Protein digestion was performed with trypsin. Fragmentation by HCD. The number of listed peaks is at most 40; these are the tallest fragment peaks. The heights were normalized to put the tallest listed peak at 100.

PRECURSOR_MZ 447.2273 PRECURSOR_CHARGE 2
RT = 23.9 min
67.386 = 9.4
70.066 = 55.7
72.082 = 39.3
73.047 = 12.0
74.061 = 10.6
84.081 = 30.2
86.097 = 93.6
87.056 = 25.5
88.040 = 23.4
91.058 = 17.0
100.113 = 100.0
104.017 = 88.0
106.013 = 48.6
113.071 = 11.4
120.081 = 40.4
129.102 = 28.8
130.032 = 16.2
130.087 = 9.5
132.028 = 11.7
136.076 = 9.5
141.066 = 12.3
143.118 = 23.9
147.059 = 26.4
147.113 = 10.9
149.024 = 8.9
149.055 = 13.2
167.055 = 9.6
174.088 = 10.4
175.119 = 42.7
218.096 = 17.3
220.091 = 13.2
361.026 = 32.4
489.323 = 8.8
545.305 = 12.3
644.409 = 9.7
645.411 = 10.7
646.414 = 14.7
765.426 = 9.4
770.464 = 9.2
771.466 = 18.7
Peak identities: -
First choice: unassigned
Precursor neutral mass: 892.440 Da